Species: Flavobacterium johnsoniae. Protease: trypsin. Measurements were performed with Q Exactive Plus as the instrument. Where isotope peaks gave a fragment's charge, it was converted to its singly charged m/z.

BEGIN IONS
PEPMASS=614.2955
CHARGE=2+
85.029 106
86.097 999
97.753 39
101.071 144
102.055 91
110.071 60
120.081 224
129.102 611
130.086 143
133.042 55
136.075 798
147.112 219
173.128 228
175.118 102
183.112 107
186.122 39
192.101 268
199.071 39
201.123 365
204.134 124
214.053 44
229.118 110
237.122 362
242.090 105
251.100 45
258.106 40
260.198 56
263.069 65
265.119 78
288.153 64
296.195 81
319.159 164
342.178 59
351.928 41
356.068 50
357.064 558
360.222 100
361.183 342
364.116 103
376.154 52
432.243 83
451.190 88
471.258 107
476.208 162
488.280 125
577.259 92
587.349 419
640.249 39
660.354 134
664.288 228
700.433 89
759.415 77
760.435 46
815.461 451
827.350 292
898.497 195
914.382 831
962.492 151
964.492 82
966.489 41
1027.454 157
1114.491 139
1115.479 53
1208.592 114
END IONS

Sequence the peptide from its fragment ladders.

The precursor ion at m/z 614.2955 carries charge 2+, so its neutral mass is 1226.576 Da.

y series, read from the C-terminus, beginning at water plus a proton (19.018):
y1 175.118: +156.100 = R
y? 361.183: +186.065 = possibly W, or A + D, or E + G (order not shown)
y? 476.208: +115.025 = maybe D
y? 577.259: +101.051 = T
y? 664.288: +87.029 = S
y? 827.350: +163.062 = Y
y? 914.382: +87.032 = S
y? 1114.491: +200.109 = possibly L/I + S, or T + V (order not shown)
Gap between the last y ion and the whole peptide (MH+): 113.09 = L/I

Partial sequence: L[200.109]SYST[115.025][186.065]R. Leu and Ile weigh the same, so both are written L.

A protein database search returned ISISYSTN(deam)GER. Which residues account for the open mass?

- SI: calculated 200.116, observed 200.109
- N(deam): calculated 115.027, observed 115.025
- GE: calculated 186.064, observed 186.065
Peptide mass: 1226.578 Da (calculated).

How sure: almost certain, 99%
Ions assigned: L/I immonium = 86.097; E immonium = 102.055; Y immonium = 136.075; a2 = 173.128; y1 = 175.118; b2-H2O = 183.112; b2 = 201.123; int SY = 251.100; int SIS = 288.153; b3-H2O = 296.195; y3 = 361.183; y4 = 476.208; y5 = 577.259; y6 = 664.288; y7 = 827.350; y8 = 914.382; y10 = 1114.491